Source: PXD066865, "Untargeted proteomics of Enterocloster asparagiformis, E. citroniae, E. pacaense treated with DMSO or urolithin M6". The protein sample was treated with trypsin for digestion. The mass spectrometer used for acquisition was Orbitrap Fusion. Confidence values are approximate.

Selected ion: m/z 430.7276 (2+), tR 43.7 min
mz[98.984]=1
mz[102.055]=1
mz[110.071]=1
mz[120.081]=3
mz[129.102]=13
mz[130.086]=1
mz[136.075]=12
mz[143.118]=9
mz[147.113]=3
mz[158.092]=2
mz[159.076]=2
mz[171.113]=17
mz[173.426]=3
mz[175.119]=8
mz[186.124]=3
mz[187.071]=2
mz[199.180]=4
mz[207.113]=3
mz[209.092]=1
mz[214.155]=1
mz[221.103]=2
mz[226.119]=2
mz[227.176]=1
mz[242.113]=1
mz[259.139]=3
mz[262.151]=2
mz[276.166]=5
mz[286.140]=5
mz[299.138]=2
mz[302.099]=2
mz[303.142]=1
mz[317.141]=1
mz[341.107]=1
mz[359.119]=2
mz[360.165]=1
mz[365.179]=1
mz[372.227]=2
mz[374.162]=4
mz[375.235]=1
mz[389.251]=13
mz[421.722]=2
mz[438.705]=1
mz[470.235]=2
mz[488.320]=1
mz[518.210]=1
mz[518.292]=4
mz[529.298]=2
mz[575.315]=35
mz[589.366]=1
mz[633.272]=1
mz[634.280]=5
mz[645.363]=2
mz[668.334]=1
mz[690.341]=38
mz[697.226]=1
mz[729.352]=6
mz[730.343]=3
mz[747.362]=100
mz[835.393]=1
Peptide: IGDGEITR, probability 0.99
Calculated monoisotopic mass: 859.4399 Da
Precursor error: +0.8 ppm
Intensity explained: 73%
Cleavages seen: 7 of 7
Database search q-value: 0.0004
Stretches of unproven order: none
Matched peaks:
- y1, 175.119
- y2, 276.166
- y3, 389.251
- y4, 518.292
- y5, 575.315
- y6, 690.341
- y7, 747.362
- b2, 171.113
- b3, 286.140
- y1-NH3, 158.092
- y2-NH3, 259.139
- y3-NH3, 372.227
- y7-H2O, 729.352
- y7-H2O²⁺, 365.179
- a2, 143.118
- precursor-H2O²⁺, 421.722
- int GE-CO, 159.076
- int GE, 187.071
- int DGE, 302.099
- int GDGE, 359.119
- imm E, 102.055